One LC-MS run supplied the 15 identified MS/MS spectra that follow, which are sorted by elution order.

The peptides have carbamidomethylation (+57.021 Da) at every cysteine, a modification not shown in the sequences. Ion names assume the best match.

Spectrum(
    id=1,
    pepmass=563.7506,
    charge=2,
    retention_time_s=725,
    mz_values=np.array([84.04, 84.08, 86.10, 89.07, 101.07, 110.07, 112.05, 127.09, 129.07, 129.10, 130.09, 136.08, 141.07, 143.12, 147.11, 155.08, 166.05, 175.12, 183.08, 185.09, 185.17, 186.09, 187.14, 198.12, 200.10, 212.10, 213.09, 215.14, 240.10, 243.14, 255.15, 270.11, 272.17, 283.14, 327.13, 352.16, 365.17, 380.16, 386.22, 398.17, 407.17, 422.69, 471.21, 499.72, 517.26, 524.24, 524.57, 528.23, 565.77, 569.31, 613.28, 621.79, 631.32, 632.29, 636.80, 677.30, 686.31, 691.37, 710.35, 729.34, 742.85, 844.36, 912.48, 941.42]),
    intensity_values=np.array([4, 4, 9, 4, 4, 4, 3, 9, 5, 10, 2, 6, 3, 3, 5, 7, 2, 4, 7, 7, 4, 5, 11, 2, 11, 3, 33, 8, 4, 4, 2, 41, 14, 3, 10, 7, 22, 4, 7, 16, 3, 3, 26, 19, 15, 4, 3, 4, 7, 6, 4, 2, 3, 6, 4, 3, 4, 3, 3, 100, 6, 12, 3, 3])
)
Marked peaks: a2 (101.07); internal GP-CO (127.09); b2 (129.07); internal GP (155.08); y1 (175.12); internal PD-CO (185.09); b3 (186.09); internal NP (212.10); internal PD (213.09); y2-NH3 (255.15); internal GPD (270.11); y2 (272.17); b4 (283.14); internal GGPD (327.13); y6++ (365.17); b5-H2O (380.16); y3 (386.22); b5 (398.17); y7++ (422.69); y8++ (471.21); y9++ (499.72); y4 (517.26); y10++ (528.23); y5 (632.29); y6 (729.34); y7 (844.36); y8 (941.42)
Leading candidate: AGGPDPDMNPR, 0.99
Calculated monoisotopic mass: 1125.4873 Da
Matched intensity: 68%
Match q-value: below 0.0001
Residues the ladder does not order: none

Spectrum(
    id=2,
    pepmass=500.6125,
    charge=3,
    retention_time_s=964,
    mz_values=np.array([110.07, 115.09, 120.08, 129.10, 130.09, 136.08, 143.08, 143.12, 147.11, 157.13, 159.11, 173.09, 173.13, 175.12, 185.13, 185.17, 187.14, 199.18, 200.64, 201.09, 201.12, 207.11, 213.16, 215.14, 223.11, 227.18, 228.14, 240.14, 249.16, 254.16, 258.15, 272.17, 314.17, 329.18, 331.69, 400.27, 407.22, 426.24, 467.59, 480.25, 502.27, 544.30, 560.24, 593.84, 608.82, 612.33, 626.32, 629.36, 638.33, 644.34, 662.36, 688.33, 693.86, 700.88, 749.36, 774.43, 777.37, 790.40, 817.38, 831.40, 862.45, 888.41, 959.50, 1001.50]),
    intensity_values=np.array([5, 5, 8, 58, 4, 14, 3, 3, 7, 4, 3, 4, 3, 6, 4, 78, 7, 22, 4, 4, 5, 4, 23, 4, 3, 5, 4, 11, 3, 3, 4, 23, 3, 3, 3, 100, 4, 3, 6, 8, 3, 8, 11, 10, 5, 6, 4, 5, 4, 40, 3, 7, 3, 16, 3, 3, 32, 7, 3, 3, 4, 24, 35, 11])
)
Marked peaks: imm. F (120.08); y1-H2O (129.10); y1-NH3 (130.09); y1 (147.11); internal LA-CO (157.13); internal AE-CO (173.09); internal LA (185.13); a2 (185.17); y3++ (200.64); internal AE (201.09); b2 (213.16); internal EK-H2O (240.14); internal PR (254.16); internal EK (258.15); internal LAE (314.17); internal AEK (329.18); y5++ (331.69); y3 (400.27); internal AEKP (426.24); y12+++ (467.59); y8++ (480.25); y9++ (544.30); internal PAEFD (560.24); y10++ (608.82); y11++ (644.34); y5 (662.36); y12++ (700.88); y7 (862.45); y8 (959.50)
Leading candidate: VLAEKPAEFDPRK, 0.99
Calculated monoisotopic mass: 1498.8144 Da
Matched intensity: 65%
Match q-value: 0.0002
Residues the ladder does not order: A7-E8, F9-D10, P11-R12

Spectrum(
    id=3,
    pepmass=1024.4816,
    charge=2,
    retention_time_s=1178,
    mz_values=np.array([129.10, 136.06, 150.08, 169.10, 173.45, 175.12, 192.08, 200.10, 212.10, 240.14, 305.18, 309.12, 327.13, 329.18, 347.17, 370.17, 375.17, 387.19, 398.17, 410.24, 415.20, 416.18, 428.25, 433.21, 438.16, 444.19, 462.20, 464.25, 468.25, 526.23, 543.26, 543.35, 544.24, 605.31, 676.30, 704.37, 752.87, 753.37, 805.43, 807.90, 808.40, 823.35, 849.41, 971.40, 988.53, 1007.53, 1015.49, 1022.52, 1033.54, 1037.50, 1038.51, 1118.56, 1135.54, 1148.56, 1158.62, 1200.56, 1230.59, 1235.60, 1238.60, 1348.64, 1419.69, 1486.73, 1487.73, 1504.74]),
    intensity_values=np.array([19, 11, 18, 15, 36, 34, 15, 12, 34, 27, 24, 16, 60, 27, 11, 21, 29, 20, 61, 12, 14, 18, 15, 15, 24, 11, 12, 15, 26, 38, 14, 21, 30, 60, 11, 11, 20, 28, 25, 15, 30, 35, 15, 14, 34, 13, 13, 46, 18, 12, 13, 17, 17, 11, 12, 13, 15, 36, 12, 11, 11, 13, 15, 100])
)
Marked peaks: y1-H2O (129.10); internal AQ (200.10); y3 (305.18); b4-H2O (327.13); b5-H2O (398.17); b5 (416.18); y4 (468.25); b6-H2O (526.23); b6 (544.24); y5 (605.31); y6 (704.37); y14++ (752.87); y14++ isotope (753.37); y7 (805.43); y15-H2O++ (807.90); y15-NH3++ (808.40); prec-H2O++ (1015.49); y9 (1033.54); y10 (1148.56); y11 (1235.60); y14-H2O (1486.73); y14-H2O isotope (1487.73); y14 (1504.74)
Leading candidate: EGTGAQPTASDEVTVHYTGK, 0.99
Calculated monoisotopic mass: 2046.9494 Da
Matched intensity: 47%
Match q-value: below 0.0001
Residues the ladder does not order: E1-A5, P7-A9, E12-V13, T18-K20
Probably co-isolated: ASVAVAQANVNTATTSANNNK, 2+, precursor 1023.51. Ions: b4 (329.18); b5 (428.25); y8 (849.41); y11 (1135.54); y13 (1348.64); y14 (1419.69)

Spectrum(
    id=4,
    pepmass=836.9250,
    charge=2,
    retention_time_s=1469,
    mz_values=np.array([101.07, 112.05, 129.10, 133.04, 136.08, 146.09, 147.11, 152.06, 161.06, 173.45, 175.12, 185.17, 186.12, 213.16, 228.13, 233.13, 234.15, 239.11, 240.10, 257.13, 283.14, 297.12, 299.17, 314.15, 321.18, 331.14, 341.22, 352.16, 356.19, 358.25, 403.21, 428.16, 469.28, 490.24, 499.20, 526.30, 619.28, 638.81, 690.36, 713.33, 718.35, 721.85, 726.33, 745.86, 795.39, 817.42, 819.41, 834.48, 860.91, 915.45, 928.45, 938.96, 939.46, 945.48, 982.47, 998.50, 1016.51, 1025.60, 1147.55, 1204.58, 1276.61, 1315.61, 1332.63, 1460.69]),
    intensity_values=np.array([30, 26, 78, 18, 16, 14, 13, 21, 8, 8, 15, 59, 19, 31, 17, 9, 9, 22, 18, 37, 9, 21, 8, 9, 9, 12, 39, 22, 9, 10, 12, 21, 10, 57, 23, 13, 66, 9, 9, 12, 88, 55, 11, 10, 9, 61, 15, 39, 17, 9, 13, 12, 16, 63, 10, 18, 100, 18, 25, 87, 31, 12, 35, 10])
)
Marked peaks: imm. Q (101.07); y1 (175.12); a2 (185.17); b2 (213.16); internal VQ (228.13); internal QQ (257.13); internal AQV (299.17); internal QQG (314.15); internal MAQ (331.14); b3 (341.22); internal VQQ (356.19); y3 (403.21); b4 (469.28); y4 (490.24); b5 (526.30); y5 (619.28); y6 (718.35); y13-H2O++ (721.85); y7 (817.42); y8-NH3 (928.45); y8 (945.48); y9-H2O (998.50); y9 (1016.51); y10 (1147.55); y11 (1204.58); y12-NH3 (1315.61); y12 (1332.63); y13 (1460.69)
Leading candidate: IVQQGMAQVVESNNR, 0.99
Calculated monoisotopic mass: 1671.8363 Da
Matched intensity: 62%
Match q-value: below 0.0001
Residues the ladder does not order: I1-V2

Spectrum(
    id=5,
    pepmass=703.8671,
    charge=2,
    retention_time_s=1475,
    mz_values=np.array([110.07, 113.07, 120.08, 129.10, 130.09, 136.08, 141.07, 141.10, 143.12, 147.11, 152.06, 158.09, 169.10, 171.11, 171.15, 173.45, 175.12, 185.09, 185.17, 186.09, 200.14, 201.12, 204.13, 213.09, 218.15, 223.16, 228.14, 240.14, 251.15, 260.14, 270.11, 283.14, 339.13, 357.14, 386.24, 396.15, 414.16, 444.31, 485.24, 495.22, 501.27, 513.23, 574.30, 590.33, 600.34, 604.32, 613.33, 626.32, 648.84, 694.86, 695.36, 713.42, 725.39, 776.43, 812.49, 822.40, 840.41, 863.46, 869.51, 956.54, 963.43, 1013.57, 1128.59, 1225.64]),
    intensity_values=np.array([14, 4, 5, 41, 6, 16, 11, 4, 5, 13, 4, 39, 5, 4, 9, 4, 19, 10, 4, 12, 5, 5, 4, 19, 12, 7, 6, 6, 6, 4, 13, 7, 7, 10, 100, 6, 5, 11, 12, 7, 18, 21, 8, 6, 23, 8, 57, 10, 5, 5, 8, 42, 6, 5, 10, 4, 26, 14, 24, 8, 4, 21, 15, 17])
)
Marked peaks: y1-NH3 (158.09); y1 (175.12); b2 (260.14); y3 (444.31); y10++ (574.30); prec-H2O++ (694.86); prec-NH3++ (695.36); b9 (963.43)
Leading candidate: MKASEVMADLRR, 0.85 or something unlisted, 0.15
Calculated monoisotopic mass: 1405.7170 Da
Matched intensity: 12%
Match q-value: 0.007
Residues the ladder does not order: M1-K2, A3-D9, L10-R11

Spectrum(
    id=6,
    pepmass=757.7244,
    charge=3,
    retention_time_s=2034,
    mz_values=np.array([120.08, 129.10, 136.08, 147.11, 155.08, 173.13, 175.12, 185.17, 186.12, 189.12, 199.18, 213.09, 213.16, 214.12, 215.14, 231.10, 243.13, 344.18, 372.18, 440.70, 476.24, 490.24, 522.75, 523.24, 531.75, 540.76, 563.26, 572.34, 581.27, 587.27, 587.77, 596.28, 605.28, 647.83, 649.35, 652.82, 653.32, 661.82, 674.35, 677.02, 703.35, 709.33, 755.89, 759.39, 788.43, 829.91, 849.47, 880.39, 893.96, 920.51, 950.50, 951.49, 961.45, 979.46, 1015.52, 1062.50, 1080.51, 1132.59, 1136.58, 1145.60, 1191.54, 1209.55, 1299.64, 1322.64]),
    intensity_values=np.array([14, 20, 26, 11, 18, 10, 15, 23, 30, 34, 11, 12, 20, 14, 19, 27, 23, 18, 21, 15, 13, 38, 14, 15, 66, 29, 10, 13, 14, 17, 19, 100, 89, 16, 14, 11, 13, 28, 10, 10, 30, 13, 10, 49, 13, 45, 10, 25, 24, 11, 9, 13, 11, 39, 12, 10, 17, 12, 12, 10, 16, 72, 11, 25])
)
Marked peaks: y1 (175.12); a2 (215.14); b2 (243.13); a3 (344.18); b3 (372.18); y18+++ (677.02); y15++ (829.91); y16++ (893.96); y17++ (950.50)
Leading candidate: LEELKGDNDDENTGIAIIRR, 0.90
Calculated monoisotopic mass: 2270.1503 Da
Matched intensity: 13%
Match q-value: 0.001
Residues the ladder does not order: L1-E2, G6-R19

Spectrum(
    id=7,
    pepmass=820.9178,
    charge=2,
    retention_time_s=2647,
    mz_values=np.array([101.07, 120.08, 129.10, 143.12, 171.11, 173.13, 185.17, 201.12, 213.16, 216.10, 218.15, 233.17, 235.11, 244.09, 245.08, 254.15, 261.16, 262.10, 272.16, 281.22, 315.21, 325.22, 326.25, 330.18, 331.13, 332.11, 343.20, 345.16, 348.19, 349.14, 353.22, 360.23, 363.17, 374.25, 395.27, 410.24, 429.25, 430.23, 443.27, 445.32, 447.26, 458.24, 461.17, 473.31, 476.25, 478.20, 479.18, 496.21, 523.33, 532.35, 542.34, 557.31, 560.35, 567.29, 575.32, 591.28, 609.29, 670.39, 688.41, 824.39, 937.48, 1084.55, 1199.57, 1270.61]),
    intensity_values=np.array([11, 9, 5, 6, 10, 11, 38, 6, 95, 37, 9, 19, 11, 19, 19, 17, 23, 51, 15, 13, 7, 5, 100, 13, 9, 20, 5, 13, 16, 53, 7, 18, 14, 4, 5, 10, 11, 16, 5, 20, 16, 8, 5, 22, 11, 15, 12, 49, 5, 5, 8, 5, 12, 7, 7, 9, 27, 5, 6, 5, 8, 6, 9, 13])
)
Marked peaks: imm. Q (101.07); imm. F (120.08); y1-H2O (129.10); a2 (143.12); b2 (171.11); y2-NH3 (201.12); y2 (218.15); b3-H2O (254.15); b3 (272.16); b4-H2O (353.22); y4 (430.23); y5 (567.29); y10-H2O++ (591.28); y7 (824.39); y8 (937.48); y9 (1084.55); y10 (1199.57); y11 (1270.61)
Leading candidate: VATVADFLQEHPDAK, 0.90
Calculated monoisotopic mass: 1639.8206 Da
Matched intensity: 16%
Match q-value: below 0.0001
Residues the ladder does not order: V1-A2, Q9-E10, P12-D13, A14-K15

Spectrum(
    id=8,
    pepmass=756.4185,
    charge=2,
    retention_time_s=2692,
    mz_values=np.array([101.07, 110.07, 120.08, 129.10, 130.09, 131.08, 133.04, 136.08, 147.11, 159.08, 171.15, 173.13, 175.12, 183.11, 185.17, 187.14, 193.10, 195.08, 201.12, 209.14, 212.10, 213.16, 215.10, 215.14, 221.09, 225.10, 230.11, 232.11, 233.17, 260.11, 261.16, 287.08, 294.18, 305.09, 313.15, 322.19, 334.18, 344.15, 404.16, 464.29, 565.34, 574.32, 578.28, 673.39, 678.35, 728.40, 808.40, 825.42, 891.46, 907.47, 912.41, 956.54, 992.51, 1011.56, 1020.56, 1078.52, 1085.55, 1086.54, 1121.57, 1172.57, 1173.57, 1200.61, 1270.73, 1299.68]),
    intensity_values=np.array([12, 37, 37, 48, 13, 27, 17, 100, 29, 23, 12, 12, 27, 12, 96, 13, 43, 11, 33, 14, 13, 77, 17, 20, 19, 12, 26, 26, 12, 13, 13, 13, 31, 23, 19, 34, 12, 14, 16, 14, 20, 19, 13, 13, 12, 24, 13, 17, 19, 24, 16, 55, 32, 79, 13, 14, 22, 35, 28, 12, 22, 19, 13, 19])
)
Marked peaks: y1-H2O (129.10); y1-NH3 (130.09); y1 (147.11); a2 (185.17); b2 (213.16); y2 (261.16); internal VDE (344.15); y5 (574.32); y6 (673.39); y9 (956.54); y11 (1200.61); y12 (1299.68)
Leading candidate: IVVDEPSVVAIENK, 0.99
Calculated monoisotopic mass: 1510.8243 Da
Matched intensity: 26%
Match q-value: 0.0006
Residues the ladder does not order: I1-V2, D4-E5, P6-V8, A10-E12

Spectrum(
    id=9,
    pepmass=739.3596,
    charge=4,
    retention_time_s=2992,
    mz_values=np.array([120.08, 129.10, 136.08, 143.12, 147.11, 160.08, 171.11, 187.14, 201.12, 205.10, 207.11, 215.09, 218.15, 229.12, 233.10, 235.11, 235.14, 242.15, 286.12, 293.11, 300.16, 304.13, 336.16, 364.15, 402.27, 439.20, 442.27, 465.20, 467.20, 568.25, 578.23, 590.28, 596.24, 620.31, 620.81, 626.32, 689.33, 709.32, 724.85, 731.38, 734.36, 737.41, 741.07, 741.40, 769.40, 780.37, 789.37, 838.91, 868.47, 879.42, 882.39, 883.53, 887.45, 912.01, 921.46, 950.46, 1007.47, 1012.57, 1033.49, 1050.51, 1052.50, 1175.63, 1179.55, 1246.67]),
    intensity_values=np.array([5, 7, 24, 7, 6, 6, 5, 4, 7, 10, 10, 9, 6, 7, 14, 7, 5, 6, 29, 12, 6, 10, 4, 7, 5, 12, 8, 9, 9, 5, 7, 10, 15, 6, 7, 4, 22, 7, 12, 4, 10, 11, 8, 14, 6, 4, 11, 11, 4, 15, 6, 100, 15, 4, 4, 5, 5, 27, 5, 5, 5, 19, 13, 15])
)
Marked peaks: imm. F (120.08); y1-H2O (129.10); imm. Y (136.08); y1 (147.11); internal IGA (242.15); internal EIG (300.16); internal AYE (364.15); b11++ (590.28); y12++ (689.33); y13++ (724.85); y15++ (838.91); b9 (887.45); y8 (1007.47); b10-NH3 (1033.49); b10 (1050.51); b11 (1179.55)
Leading candidate: TGEKTEIGAYEVVEAPTTAAYNHFNNK, 0.90
Calculated monoisotopic mass: 2953.4094 Da
Matched intensity: 23%
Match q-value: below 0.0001
Residues the ladder does not order: T1-A9, V13-E14, P16-A19, A20-N26
Probably co-isolated: GHYVVVNVTANNAGIEEFER, 3+, precursor 740.03. Ions: y5 (709.32); b7 (769.40); b8 (868.47); y7 (879.42); y8 (950.46)

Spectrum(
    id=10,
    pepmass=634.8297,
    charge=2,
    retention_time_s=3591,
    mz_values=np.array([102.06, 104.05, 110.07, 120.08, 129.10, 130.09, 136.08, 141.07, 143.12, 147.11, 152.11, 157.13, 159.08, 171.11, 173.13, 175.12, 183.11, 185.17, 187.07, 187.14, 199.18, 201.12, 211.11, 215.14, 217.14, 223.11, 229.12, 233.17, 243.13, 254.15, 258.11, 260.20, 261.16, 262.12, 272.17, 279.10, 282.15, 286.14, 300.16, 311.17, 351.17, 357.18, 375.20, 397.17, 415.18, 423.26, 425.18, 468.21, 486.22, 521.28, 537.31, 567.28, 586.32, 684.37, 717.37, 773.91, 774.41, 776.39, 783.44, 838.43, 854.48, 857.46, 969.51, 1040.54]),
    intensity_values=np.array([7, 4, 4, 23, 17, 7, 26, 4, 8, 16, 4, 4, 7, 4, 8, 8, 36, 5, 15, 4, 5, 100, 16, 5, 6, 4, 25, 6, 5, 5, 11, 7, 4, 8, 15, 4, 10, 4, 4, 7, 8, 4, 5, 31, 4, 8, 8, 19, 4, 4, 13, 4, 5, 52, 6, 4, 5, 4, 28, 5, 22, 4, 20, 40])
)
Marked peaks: a1 (102.06); imm. F (120.08); y1-H2O (129.10); y1-NH3 (130.09); imm. Y (136.08); internal VA-CO (143.12); y1 (147.11); internal AD-CO (159.08); internal VA (171.11); internal AD (187.07); a2 (201.12); b2-H2O (211.11); b2 (229.12); internal ADA (258.11); y2 (260.20); internal FN (262.12); b3-H2O (282.15); internal VAD (286.14); b3 (300.16); internal VADA (357.18); b4-H2O (397.17); b4 (415.18); y3 (423.26); internal FNY (425.18); b5-H2O (468.21); b5 (486.22); y4 (537.31); b6-H2O (567.28); y5 (684.37); y6 (783.44); y7 (854.48); y8 (969.51); y9 (1040.54)
Leading candidate: EVADAVFNYIK, 0.99
Calculated monoisotopic mass: 1267.6449 Da
Matched intensity: 75%
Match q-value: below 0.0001
Residues the ladder does not order: E1-V2

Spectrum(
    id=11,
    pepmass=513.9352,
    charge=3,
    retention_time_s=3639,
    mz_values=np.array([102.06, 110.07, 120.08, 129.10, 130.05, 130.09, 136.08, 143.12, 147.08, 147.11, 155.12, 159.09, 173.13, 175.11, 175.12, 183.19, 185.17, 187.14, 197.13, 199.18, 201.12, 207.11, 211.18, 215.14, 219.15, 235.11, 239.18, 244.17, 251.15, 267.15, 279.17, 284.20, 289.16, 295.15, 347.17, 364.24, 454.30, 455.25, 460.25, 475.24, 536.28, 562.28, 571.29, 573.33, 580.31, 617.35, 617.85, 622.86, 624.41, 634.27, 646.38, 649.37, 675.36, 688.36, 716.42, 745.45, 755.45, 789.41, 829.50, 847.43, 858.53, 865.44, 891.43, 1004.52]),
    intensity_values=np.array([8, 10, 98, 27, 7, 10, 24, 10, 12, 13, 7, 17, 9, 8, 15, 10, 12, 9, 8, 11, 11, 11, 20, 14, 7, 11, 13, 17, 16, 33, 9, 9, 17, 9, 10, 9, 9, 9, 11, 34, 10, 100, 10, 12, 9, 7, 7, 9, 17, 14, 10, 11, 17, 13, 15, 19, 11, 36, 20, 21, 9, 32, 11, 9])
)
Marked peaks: imm. E (102.06); imm. H (110.07); imm. W (159.09); y1 (175.12); internal GLL (284.20); y2 (289.16); internal LLH (364.24); y3 (475.24); b5 (536.28); y4 (562.28); y9++ (571.29); b6 (649.37); y5 (675.36); b8-H2O (847.43); b8 (865.44); y7 (891.43); y8 (1004.52)
Leading candidate: DGLLHISEISWNR, 0.99
Calculated monoisotopic mass: 1538.7841 Da
Matched intensity: 33%
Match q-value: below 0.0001
Residues the ladder does not order: D1-L4, S7-E8

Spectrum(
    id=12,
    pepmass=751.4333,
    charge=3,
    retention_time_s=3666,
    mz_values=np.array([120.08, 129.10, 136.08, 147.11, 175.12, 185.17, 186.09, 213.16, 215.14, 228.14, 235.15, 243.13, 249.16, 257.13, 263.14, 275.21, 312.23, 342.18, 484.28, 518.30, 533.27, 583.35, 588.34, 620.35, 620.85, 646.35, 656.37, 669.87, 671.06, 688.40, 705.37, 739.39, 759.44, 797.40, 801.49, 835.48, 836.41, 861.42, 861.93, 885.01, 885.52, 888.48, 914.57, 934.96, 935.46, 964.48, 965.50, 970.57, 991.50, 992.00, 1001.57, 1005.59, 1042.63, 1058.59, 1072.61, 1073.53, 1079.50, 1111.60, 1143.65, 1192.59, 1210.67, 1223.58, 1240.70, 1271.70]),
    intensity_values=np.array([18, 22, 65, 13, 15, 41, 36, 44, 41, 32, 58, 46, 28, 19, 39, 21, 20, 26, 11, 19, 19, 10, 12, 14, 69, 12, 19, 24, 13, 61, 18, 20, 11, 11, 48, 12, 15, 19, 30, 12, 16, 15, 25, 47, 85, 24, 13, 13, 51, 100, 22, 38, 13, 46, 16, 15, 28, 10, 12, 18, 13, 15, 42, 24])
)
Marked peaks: y1-H2O (129.10); y1 (147.11); a2 (215.14); internal GLG (228.14); b2 (243.13); y2 (275.21); b5 (484.28); y5 (518.30); b6 (583.35); b13++ (669.87); y7 (688.40); y8 (801.49); y16++ (835.48); y17++ (885.01); y17++ isotope (885.52); y9 (914.57); y20++ (1005.59); y10 (1042.63); b11 (1111.60); b12 (1210.67)
Leading candidate: IEAGLVKVGDEVQILGLGADKK, 0.99
Calculated monoisotopic mass: 2251.2787 Da
Matched intensity: 28%
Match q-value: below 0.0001
Residues the ladder does not order: I1-E2, A3-L5, K7-E11, G16-L17, G18-D20
Probably co-isolated: VLVLDGAMGTMIQR, 2+, precursor 752.40. Ions: y1 (175.12); b2 (213.16); b3 (312.23); y6 (705.37); y7 (836.41); y10 (1079.50); y11 (1192.59)

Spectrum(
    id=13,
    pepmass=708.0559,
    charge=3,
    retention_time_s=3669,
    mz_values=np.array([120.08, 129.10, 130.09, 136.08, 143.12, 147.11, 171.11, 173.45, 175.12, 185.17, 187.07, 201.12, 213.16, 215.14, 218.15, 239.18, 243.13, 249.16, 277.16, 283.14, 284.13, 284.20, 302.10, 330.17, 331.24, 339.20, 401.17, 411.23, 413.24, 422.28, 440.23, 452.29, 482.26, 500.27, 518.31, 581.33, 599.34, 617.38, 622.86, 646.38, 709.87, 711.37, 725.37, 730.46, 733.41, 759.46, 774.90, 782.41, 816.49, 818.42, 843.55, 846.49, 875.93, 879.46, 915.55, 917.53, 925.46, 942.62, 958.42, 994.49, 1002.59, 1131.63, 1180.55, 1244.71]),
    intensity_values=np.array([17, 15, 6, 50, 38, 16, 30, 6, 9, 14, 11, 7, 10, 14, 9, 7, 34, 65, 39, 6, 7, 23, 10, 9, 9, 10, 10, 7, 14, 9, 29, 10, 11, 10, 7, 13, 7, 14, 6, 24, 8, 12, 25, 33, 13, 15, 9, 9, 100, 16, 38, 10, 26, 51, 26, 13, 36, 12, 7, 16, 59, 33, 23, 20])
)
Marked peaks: y1-H2O (129.10); y1-NH3 (130.09); imm. Y (136.08); y1 (147.11); internal DPA (284.13); internal GED (302.10); internal VGED (401.17); b8++ (422.28); y8++ (440.23); b5 (518.31); b6 (617.38); y6 (711.37); b7 (730.46); y7 (782.41); b8 (843.55); y8 (879.46); b9 (942.62); y9 (994.49); y11 (1180.55)
Leading candidate: APHLVVILVGEDPASQSYVK, 0.99
Calculated monoisotopic mass: 2121.1470 Da
Matched intensity: 29%
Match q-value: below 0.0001
Residues the ladder does not order: A1-V5, G10-E11, S15-V19
Probably co-isolated: AVLESVGITDVLAK, 2+, precursor 707.91. Ions: b2 (171.11); y2 (218.15); b3 (284.20); y3 (331.24); b4 (413.24); b5 (500.27); b6 (599.34); y6 (646.38); y7 (759.46); y8 (816.49); y9 (915.55); y10 (1002.59); y11 (1131.63); y12 (1244.71)

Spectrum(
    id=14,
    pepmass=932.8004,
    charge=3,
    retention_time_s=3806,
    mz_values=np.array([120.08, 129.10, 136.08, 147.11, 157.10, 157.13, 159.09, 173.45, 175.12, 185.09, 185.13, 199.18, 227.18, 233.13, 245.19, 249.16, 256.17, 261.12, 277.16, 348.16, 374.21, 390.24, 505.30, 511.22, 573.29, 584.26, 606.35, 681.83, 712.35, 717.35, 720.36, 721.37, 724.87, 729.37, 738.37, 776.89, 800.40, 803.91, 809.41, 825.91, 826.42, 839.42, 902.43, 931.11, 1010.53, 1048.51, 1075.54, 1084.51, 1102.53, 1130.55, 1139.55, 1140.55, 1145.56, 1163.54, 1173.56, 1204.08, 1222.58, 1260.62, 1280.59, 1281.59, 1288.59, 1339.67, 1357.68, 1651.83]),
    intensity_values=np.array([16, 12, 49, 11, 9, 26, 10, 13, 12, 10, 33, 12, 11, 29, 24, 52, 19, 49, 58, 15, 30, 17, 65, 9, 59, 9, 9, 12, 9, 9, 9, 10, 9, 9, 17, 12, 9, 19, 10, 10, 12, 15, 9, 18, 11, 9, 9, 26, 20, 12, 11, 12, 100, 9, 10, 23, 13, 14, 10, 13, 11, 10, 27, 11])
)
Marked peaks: imm. F (120.08); y1-H2O (129.10); imm. Y (136.08); y1 (147.11); a2 (249.16); b2 (277.16); b3 (390.24); y10++ (573.29); b13++ (776.89); b14++ (826.42); y9 (1048.51); y20++ (1130.55); y10 (1145.56); y21++ (1204.08); y22++ (1260.62); b14 (1651.83)
Leading candidate: LYIFDTTLRDGEQVPGCQLNTVEK, 0.90
Calculated monoisotopic mass: 2795.3800 Da
Matched intensity: 38%
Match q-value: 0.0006
Residues the ladder does not order: L1-Y2, D5-Q13, G16-E23

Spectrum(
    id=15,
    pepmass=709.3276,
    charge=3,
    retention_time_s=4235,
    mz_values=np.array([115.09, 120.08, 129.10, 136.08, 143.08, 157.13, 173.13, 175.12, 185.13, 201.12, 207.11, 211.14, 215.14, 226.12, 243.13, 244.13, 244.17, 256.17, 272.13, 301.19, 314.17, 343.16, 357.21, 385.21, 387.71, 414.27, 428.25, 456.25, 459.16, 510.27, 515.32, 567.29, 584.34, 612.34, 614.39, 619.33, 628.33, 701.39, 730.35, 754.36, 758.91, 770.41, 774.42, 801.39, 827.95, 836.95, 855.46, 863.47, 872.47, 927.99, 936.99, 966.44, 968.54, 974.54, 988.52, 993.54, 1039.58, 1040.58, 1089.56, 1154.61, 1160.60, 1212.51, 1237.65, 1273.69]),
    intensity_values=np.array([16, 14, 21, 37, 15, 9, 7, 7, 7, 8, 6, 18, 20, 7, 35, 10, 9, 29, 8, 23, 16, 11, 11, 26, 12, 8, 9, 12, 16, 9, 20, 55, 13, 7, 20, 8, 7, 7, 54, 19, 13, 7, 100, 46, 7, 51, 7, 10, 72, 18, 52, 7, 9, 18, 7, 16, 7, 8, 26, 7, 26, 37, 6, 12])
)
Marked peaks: imm. F (120.08); imm. Y (136.08); y1 (175.12); internal PDMD (459.16); y4 (510.27); y5 (567.29); y6 (730.35); b5 (754.36); y7 (801.39); b7 (966.44); b9 (1212.51)
Leading candidate: KYWFEPDMDIAYGTYAR, 0.99
Calculated monoisotopic mass: 2124.9615 Da
Matched intensity: 25%
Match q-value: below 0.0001
Residues the ladder does not order: K1-E5, P6-D7, M8-D9, T14-A16
Probably co-isolated: AALEAGVDKLADTVCVTLGPK, 3+, precursor 710.05. Ions: b2 (143.08); y2 (244.17); b3 (256.17); y3 (301.19); b4 (385.21); y4 (414.27); b5 (456.25); y5 (515.32); b7 (612.34); y6 (614.39); y7 (774.42); b9 (855.46); b10 (968.54); y9 (974.54); b11 (1039.58); y10 (1089.56); b12 (1154.61); y11 (1160.60); y12 (1273.69)

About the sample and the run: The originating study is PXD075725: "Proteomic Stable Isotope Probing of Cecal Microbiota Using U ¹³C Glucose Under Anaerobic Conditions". Proteomic stable isotope probing was used to identify active members of mouse cecal microbiota that assimilate carbon from glucose. Cecal microbiota were incubated anaerobically in deoxygenated M9 medium with 100% U-13C glucose, and proteins were analysed by metaproteomics to measure 13C incorporation. Proteins extracted from anaerobic cultures, FASP trypsin digestion (30 kDa filters), desalted; 1 µg peptides on XSelect CSH C18 nanoLC, 90 min gradient, Orbitrap Fusion DDA, HCD MS2 at 30,000 resolution, 5 m/z isolation window. Sample conditions: organism: mouse cecal microbiota; treatment: 100% U-13C glucose labelling; medium: deoxygenated M9 medium with 0.3 g/L sodium thioglycolate; setting: anaerobic incubation. Protease used: trypsin. Spectra were recorded on Orbitrap Fusion Lumos using HCD fragmentation.